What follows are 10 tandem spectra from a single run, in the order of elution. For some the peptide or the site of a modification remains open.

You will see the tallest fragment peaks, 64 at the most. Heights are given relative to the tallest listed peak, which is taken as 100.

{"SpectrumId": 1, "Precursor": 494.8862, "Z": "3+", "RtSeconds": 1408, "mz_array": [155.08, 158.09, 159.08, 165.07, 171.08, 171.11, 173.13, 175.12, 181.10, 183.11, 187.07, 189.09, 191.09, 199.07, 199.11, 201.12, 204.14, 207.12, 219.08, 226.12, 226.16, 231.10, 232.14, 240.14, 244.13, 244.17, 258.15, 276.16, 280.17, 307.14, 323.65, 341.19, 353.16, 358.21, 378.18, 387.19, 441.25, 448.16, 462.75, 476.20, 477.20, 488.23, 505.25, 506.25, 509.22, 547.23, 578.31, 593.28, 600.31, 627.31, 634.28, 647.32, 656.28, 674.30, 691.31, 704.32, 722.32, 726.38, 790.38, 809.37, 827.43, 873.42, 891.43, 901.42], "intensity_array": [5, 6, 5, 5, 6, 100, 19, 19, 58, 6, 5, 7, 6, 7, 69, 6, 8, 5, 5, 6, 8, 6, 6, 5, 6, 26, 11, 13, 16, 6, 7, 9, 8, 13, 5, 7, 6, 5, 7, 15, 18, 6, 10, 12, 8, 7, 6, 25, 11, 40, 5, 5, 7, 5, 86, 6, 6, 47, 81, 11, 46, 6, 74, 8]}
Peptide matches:
1. TNHSSFSESTEEK, 0.90
Formula: C60H91N17O27; Precursor mass error: +6.6 ppm
Explained peaks:
- b2-NH3, 199.07
- y2-H2O, 258.15
- y2, 276.16
- b3, 353.16
- y3-H2O, 387.19
- y4, 506.25
- b5-H2O, 509.22
- y5, 593.28
- y11 2+, 634.28
- b6-H2O, 656.28
- b6, 674.30
- y6, 722.32

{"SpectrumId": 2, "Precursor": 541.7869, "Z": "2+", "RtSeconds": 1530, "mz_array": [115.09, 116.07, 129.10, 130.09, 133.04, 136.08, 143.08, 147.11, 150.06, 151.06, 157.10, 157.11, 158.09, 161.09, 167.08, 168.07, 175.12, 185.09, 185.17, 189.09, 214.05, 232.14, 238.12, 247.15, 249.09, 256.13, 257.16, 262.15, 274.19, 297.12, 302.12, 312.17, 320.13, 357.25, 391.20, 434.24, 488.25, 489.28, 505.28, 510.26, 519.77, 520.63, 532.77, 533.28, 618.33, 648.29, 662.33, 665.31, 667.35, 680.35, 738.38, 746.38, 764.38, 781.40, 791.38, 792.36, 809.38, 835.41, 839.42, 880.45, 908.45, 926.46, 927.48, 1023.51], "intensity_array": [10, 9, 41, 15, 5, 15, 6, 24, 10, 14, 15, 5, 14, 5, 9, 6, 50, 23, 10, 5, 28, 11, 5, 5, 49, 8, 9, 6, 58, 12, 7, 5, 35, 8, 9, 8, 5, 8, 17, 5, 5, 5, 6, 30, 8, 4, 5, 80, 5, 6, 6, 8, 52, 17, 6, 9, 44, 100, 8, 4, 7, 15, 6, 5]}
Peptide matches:
1. RSTAYTEVR, 0.99
Formula: C45H75N15O16; Precursor mass error: +7.0 ppm
Explained peaks:
- imm(Y), 136.08
- y1-NH3, 158.09
- y1, 175.12
- y2-NH3, 257.16
- y2, 274.19
- parent-H2O 2+, 532.77
- parent-NH3 2+, 533.28
- b6-H2O, 662.33
- y5, 667.35
- b6, 680.35
- y6, 738.38
- b7-H2O, 791.38
- b7-NH3, 792.36
- b7, 809.38
- y7, 839.42
- b8, 908.45
- y8, 926.46
Likely co-fragmented peptide: TM(+15.99)AVC(+57.02)ATTGR/2 at m/z 542.25, with y2 232.14, b2 249.09, b3 320.13, y4 434.24, y5 505.28, y6 665.31, y7 764.38, y8 835.41

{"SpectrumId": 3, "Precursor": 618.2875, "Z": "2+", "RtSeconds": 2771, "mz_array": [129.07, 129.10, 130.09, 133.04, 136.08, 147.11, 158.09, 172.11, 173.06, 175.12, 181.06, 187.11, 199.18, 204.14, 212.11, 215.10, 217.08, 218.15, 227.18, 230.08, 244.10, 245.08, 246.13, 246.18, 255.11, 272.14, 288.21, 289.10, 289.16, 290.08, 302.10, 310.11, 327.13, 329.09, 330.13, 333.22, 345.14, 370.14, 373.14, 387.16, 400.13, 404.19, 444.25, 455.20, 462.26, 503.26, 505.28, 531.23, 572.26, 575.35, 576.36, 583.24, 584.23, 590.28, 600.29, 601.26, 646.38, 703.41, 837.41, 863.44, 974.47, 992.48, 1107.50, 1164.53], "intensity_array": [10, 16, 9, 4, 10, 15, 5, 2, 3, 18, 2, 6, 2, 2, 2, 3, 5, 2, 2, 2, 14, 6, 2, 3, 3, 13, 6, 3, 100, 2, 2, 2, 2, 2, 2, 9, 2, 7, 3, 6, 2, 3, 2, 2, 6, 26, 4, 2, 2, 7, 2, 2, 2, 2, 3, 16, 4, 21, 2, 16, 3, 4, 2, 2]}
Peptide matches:
1. AGDEC(+57.02)GALESVK, 0.99
Formula: C49H82N14O21S; Precursor mass error: +8.5 ppm
Explained peaks:
- b2, 129.07
- y1-H2O, 129.10
- y1-NH3, 130.09
- imm(C(cam)), 133.04
- y1, 147.11
- b3, 244.10
- y2, 246.18
- internal-C(+57.02)GA, 289.10
- y3, 333.22
- a4, 345.14
- b4, 373.14
- y4-H2O, 444.25
- y4, 462.26
- y5, 575.35
- y6, 646.38
- y7, 703.41
- y8, 863.44
- y9-H2O, 974.47
- y9, 992.48
- y10, 1107.50
- y11, 1164.53

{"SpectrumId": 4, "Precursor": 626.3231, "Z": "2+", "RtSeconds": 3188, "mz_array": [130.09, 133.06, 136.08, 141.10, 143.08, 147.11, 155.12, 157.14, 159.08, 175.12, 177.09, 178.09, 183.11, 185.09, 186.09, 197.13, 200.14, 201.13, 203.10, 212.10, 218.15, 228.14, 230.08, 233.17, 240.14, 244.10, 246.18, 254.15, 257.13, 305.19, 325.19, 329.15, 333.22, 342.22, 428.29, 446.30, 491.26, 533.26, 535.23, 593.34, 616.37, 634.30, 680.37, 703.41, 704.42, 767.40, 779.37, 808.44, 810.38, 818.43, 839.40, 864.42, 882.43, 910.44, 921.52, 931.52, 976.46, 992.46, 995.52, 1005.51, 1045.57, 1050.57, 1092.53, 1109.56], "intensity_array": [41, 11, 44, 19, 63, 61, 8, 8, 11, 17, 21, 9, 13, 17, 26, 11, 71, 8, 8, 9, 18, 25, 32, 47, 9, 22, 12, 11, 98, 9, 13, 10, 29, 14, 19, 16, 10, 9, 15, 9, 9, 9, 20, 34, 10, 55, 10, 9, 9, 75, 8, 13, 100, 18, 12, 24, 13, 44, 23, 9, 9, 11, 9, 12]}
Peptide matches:
1. AANLDSSM(+15.99)LSVK, 0.90
Formula: C51H90N14O20S; Precursor mass error: +11.2 ppm
Explained peaks:
- y1-NH3, 130.09
- b2, 143.08
- y1, 147.11
- internal-LS-H2O, 183.11
- internal-AN, 186.09
- internal-NL-CO, 200.14
- internal-LS, 201.13
- internal-NL, 228.14
- y2, 246.18
- b3, 257.13
- y3, 333.22
- y4-H2O, 428.29
- y4, 446.30
- y5, 593.34
- y6-CH4SO, 616.37
- y6, 680.37
- y7-CH4SO, 703.41
- y7, 767.40
- y8-CH4SO, 818.43
- y8-H2O, 864.42
- y8, 882.43
- y9-CH4SO, 931.52
- y9, 995.52
- y10-CH4SO, 1045.57
- y10-NH3, 1092.53
- y10, 1109.56

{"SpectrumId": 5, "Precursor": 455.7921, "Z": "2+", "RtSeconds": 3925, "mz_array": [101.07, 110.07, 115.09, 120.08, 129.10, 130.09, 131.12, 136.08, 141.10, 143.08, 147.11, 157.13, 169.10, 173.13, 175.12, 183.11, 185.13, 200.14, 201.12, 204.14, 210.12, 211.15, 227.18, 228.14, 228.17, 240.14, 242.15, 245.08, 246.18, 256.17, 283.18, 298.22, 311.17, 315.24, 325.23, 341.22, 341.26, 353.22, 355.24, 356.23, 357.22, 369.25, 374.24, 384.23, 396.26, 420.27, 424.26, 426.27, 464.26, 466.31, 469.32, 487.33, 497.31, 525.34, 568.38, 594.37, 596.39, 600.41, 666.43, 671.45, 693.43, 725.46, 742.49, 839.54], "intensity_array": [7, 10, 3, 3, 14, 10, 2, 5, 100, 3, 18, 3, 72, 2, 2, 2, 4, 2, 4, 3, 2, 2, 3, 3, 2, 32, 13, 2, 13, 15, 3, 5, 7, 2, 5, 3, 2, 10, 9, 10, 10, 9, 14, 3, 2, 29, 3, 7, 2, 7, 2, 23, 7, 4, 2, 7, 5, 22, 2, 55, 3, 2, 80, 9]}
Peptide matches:
1. APAALLQVK, 0.99
Formula: C42H75N11O11; Precursor mass error: +5.4 ppm
Explained peaks:
- imm(Q), 101.07
- internal-AA-CO, 115.09
- y1-H2O, 129.10
- y1-NH3, 130.09
- a2, 141.10
- internal-AA, 143.08
- y1, 147.11
- internal-AL-CO, 157.13
- b2, 169.10
- internal-AL, 185.13
- internal-QV-CO, 200.14
- internal-LL, 227.18
- internal-QV, 228.14
- y2-H2O, 228.17
- b3, 240.14
- internal-LQ, 242.15
- y2, 246.18
- internal-AAL, 256.17
- a4, 283.18
- internal-ALL, 298.22
- b4, 311.17
- internal-PAAL, 353.22
- internal-LLQ, 355.24
- y3-H2O, 356.23
- y3-NH3, 357.22
- internal-AALL, 369.25
- y3, 374.24
- a5, 396.26
- y8 2+, 420.27
- b5, 424.26
- internal-ALLQ, 426.27
- y4-H2O, 469.32
- y4, 487.33
- y5, 600.41
- y6, 671.45
- y7-NH3, 725.46
- y7, 742.49
- y8, 839.54

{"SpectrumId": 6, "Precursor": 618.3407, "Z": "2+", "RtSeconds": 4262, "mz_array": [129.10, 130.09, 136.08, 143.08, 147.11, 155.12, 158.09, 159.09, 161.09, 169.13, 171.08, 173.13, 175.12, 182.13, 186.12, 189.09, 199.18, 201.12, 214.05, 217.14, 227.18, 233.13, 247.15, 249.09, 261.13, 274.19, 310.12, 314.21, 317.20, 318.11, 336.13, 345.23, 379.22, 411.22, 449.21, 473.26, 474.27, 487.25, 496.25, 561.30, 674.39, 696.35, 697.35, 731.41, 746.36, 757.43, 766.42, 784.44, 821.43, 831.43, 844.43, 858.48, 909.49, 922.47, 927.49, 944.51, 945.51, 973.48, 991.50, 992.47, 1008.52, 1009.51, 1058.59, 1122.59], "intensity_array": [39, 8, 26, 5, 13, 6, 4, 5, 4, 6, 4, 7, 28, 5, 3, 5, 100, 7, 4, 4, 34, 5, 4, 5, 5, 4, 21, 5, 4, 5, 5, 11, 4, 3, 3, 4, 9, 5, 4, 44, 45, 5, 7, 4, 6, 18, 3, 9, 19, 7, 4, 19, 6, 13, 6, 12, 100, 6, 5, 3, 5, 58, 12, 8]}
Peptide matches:
1. ILSTM(+15.99)LSEAVR, 0.99
Formula: C52H94N14O18S; Precursor mass error: +6.2 ppm
Explained peaks:
- y1-NH3, 158.09
- internal-ST-CO, 161.09
- internal-ST-H2O, 171.08
- internal-LS-CO, 173.13
- y1, 175.12
- internal-ST, 189.09
- a2, 199.18
- internal-LS, 201.12
- b2, 227.18
- internal-M(+15.99)L-CO, 233.13
- internal-TM(+15.99), 249.09
- internal-M(+15.99)L, 261.13
- y2, 274.19
- b3, 314.21
- internal-STM(+15.99)-H2O, 318.11
- internal-STM(+15.99), 336.13
- y3, 345.23
- y7-CH4SO 2+, 379.22
- y7 2+, 411.22
- internal-LSTM(+15.99), 449.21
- y4, 474.27
- y9-H2O 2+, 496.25
- y5, 561.30
- y6, 674.39
- y7-CH4SO, 757.43
- y7, 821.43
- y8-CH4SO, 858.48
- y8, 922.47
- y9-CH4SO, 945.51
- y9-H2O, 991.50
- y9-NH3, 992.47
- y9, 1009.51
- y10-CH4SO, 1058.59
- y10, 1122.59

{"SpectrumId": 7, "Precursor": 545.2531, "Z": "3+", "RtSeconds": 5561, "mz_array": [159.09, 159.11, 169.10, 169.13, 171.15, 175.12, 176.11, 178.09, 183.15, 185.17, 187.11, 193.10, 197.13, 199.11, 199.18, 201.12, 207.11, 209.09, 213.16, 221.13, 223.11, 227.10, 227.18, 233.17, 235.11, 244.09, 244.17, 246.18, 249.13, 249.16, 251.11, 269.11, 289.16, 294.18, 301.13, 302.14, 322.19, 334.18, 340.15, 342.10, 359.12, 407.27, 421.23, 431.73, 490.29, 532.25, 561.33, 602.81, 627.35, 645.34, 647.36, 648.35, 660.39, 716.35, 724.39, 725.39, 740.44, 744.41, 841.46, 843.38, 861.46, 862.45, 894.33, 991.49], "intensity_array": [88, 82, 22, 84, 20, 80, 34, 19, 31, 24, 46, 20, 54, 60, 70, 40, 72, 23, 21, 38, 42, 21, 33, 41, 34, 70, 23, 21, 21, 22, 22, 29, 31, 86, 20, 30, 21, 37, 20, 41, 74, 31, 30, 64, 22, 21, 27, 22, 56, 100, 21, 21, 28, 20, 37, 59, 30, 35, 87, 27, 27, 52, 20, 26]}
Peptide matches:
1. YAMHM(+15.99)DELGYLFK, 0.75
2. YAM(+15.99)HMDELGYLFK, 0.15
The doubt is over which residue is modified.
Explained peaks under the best match:
- a2, 207.11
- b2, 235.11
- y2, 294.18
- y3, 407.27
- y5, 627.35
- y6, 740.44
- b7, 894.33

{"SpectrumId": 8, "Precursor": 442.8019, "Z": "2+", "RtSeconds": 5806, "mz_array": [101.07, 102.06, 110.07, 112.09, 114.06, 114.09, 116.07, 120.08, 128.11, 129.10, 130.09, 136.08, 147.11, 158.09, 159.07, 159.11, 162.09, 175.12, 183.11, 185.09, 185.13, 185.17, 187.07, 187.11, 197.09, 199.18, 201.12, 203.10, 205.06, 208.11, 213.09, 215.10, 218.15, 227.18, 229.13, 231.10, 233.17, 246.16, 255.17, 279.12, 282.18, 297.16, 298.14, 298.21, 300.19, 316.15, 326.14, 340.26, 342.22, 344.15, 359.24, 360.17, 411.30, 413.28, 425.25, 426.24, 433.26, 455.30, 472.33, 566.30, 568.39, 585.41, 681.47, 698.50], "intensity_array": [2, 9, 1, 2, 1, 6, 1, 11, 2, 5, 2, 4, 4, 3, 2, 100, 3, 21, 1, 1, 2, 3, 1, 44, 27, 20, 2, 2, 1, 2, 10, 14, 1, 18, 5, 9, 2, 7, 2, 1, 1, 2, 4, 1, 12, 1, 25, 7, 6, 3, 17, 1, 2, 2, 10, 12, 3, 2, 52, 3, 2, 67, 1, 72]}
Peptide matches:
1. SVILLLAR, 0.99
Formula: C41H77N11O10; Precursor mass error: +4.2 ppm
Explained peaks:
- imm(R-NH3), 112.09
- y1-NH3, 158.09
- a2, 159.11
- y1, 175.12
- internal-LA, 185.13
- b2, 187.11
- internal-IL-CO, 199.18
- internal-IL, 227.18
- y2-NH3, 229.13
- y2, 246.16
- b3-H2O, 282.18
- internal-LLA, 298.21
- b3, 300.19
- internal-ILL, 340.26
- y3-NH3, 342.22
- y3, 359.24
- internal-LLLA, 411.30
- b4, 413.28
- y4-NH3, 455.30
- y4, 472.33
- y5-NH3, 568.39
- y5, 585.41
- y6-NH3, 681.47
- y6, 698.50

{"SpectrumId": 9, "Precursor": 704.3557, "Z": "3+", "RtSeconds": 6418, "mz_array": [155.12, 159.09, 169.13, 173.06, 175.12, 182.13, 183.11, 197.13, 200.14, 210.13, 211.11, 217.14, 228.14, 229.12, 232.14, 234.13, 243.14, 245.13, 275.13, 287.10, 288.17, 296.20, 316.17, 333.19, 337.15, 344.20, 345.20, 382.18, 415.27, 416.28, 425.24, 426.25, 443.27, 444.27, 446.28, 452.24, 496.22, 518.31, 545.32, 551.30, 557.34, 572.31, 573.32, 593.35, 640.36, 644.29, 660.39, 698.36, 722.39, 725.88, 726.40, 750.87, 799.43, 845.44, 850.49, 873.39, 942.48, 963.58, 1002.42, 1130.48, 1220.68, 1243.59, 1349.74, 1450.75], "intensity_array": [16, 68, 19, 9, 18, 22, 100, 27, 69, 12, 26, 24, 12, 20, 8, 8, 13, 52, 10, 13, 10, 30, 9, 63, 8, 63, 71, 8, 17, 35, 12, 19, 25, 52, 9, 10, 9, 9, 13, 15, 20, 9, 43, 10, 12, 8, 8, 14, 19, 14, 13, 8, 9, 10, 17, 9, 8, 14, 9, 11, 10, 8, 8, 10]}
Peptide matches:
1. QVGDNFTEEQLKEFIWK, 0.99
Formula: C97H143N23O30; Precursor mass error: +3.9 ppm
Explained peaks:
- imm(W), 159.09
- a2, 200.14
- b2-H2O, 210.13
- b2-NH3, 211.11
- b2, 228.14
- y2-NH3, 316.17
- y2, 333.19
- b4-H2O, 382.18
- y3, 446.28
- b5-H2O, 496.22
- y4, 593.35
- b6-NH3, 644.29
- parent-H2O 3+, 698.36
- y5, 722.39
- y11 2+, 725.88
- b13-H2O 2+, 750.87
- y12 2+, 799.43
- y6, 850.49
- b8-H2O, 873.39
- y15 2+, 942.48
- y7, 963.58
- b9-H2O, 1002.42
- b10-H2O, 1130.48
- y9, 1220.68
- b11-H2O, 1243.59
- y10, 1349.74
- y11, 1450.75

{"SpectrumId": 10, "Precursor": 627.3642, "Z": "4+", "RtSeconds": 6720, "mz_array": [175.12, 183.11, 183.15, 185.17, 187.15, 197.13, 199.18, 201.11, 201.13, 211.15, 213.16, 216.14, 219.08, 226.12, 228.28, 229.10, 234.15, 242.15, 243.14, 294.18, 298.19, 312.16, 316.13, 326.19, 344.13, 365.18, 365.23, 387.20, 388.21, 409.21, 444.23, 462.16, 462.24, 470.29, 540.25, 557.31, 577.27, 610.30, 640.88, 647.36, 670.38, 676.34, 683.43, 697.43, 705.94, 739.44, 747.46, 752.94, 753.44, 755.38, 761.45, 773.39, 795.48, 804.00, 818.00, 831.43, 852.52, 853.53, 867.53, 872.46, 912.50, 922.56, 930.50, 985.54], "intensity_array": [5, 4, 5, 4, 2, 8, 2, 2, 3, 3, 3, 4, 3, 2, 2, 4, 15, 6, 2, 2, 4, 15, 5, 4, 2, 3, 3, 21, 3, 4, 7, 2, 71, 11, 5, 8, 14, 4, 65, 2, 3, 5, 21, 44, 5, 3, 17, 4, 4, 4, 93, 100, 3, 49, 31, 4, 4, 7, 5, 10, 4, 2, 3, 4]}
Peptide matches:
1. RETGLIIRPPFIQIVPVDPMSK, 0.99
Formula: C115H192N30O30S; Precursor mass error: +5.4 ppm
Explained peaks:
- internal-IV-CO, 185.17
- internal-VP, 197.13
- internal-PM-CO, 201.11
- internal-IV, 213.16
- y2-H2O, 216.14
- internal-MS, 219.08
- internal-PM, 229.10
- y2, 234.15
- internal-IQ, 242.15
- internal-PVD, 312.16
- internal-PMS, 316.13
- internal-DPM, 344.13
- y3, 365.18
- b3, 387.20
- internal-PVDP, 409.21
- b4, 444.23
- y4, 462.24
- b8 2+, 470.29
- internal-PVDPM, 540.25
- b5, 557.31
- y5, 577.27
- b11 2+, 640.88
- y6, 676.34
- b12 2+, 697.43
- b13-NH3 2+, 752.94
- b13-NH3 2+ isotope, 753.44
- y7-H2O, 755.38
- b13 2+, 761.45
- y7, 773.39
- b14 2+, 818.00
- b15 2+, 867.53
- y8, 872.46
- b8-NH3, 922.56
- y9, 985.54

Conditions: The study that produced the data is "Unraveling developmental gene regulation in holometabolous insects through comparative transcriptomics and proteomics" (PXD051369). Origin (species): Bombyx mori. Recorded for this sample: material: whole animal; time: egg, freshly laid (white); stage: egg. Proteins were proteolysed with trypsin. Spectra were acquired by HCD fragmentation; the instrument was Orbitrap Exploris 480.